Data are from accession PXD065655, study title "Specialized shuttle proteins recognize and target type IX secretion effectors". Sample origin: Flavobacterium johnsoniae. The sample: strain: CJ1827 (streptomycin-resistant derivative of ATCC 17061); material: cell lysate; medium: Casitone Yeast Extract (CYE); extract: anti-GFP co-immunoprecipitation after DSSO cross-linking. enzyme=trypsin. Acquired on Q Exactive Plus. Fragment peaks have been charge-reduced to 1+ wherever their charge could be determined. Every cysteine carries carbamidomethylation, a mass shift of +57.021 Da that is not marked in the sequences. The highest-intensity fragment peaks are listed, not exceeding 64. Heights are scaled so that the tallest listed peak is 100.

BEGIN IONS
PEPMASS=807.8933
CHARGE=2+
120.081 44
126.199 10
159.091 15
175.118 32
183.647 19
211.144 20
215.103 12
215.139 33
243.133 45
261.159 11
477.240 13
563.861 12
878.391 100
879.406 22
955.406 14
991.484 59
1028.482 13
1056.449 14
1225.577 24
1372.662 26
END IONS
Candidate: IEFSFIAPFEGSDR (confidence 0.90)
PTMs: none
Formula: C75H107N17O23
Calculated mass: 1613.7726 Da
Precursor mass error: -0.3 ppm
Intensity explained: 72%
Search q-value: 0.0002
Assignments: imm(F) 120.081; y1 175.118; a2 215.139; b2 243.133; int. FI 261.159; b4 477.240; y8 878.391; y9 991.484; y11 1225.577; y12 1372.662